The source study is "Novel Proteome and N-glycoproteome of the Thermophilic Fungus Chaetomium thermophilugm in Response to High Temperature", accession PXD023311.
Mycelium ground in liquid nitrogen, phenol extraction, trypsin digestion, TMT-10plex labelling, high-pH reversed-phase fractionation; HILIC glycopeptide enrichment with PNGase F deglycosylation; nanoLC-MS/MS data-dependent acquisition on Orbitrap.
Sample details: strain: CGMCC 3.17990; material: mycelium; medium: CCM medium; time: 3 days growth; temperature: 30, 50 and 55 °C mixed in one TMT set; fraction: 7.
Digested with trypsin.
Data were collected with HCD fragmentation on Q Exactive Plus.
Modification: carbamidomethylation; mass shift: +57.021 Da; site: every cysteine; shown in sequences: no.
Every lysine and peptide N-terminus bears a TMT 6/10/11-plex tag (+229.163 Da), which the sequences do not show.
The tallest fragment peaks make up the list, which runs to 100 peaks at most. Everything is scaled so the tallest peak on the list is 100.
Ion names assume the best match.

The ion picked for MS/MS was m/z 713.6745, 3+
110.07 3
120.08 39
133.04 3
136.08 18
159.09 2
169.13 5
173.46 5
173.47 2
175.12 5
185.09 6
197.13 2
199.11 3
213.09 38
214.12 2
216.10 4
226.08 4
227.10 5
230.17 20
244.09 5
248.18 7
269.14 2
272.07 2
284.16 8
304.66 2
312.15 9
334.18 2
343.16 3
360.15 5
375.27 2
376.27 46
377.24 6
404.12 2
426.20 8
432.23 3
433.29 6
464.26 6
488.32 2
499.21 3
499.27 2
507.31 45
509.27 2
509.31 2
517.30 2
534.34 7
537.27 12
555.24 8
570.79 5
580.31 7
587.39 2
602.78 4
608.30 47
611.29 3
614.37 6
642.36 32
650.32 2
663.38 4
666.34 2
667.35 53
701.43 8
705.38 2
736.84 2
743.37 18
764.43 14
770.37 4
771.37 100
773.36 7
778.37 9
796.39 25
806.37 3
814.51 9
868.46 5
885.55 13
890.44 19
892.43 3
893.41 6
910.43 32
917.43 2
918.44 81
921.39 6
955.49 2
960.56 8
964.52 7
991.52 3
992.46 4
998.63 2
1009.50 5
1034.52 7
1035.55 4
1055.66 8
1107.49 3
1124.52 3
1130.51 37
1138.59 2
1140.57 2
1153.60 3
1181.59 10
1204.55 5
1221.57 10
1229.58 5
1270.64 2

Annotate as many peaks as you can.
y1 = 376.27; y2 = 507.31; y3 = 667.35; y3 2+ = 334.18; y4 = 796.39; y5 = 910.43; y6 = 1009.50; y7 = 1124.52; y8 = 1221.57; y8 2+ = 611.29; b1 = 377.24; b2 = 537.27; b3 = 608.30; b4 = 771.37; b5 = 918.44; b7 = 1130.51; b8 = 1229.58; y3-NH3 = 650.32; y4-H2O = 778.37; y5-NH3 = 893.41; y7-NH3 = 1107.49; y8-NH3 = 1204.55; y8-NH3 2+ = 602.78; a2 = 509.27; a3 = 580.31; a4 = 743.37; a5 = 890.44; internal-PD-CO = 185.09; internal-PD = 213.09; internal-VN = 214.12; internal-NE-CO = 216.10; internal-NE-H2O = 226.08; internal-NE = 244.09; internal-PDV = 312.15; internal-VNE = 343.16; internal-FPD = 360.15; internal-NEC = 404.12; internal-PDVN = 426.20; internal-PDVNE = 555.24; immonium F = 120.08; immonium C(cam) = 133.04; immonium Y = 136.08; cleaved tag = 230.17

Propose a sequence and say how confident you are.
FCAYFPDVNECMK
Probability correct: 99%
Could also be: none

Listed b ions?
b1, b2, b3, b4, b5, b7 and b8.

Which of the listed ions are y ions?
y1, y2, y3, y4, y5, y6, y7 and y8.

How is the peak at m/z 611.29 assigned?
Peak at m/z 611.29, assigned y8 2+: the last 8 residues (PDVNECMK), charge 2+.

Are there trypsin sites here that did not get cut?
It has none.